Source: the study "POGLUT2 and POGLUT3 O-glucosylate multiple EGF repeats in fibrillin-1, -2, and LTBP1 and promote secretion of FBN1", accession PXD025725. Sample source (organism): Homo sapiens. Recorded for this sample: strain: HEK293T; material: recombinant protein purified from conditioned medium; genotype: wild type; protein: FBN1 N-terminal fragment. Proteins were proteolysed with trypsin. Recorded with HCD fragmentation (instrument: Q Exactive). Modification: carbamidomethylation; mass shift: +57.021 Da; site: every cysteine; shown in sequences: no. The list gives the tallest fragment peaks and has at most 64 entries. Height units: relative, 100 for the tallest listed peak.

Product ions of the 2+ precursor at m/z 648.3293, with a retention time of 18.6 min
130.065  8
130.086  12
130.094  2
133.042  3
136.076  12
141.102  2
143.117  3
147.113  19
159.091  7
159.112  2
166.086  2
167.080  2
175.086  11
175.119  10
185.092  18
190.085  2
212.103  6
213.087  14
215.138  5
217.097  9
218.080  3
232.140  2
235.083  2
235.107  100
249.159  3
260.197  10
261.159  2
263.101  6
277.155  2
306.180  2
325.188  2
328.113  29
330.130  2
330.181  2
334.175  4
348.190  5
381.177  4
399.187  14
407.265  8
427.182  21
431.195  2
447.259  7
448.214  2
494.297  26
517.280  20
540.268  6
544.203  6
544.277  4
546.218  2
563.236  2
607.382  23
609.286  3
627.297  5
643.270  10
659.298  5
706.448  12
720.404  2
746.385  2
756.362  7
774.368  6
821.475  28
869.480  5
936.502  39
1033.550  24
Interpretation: DFPDDVISFIK (99%)
Modified residues: none; Elemental formula: C61H90N12O19; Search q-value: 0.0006; Organism: Homo sapiens; Neutral mass: 1294.644 Da
Assigned peaks:
y1	147.113
y2	260.197
y3	407.265
y4	494.297
y5	607.382
y6	706.448
y7	821.475
y8	936.502
y9	1033.550
y9^2	517.280
b2	263.101
y1-17	130.086
a2	235.107
int PD-28	185.092
int PD	213.087
int FI	261.159
int PDD	328.113
int DDV	330.130
int ISF-18	330.181
int ISF	348.190
int PDDV	427.182
int VISF	447.259
int PDDVI	540.268
int PDDVIS	627.297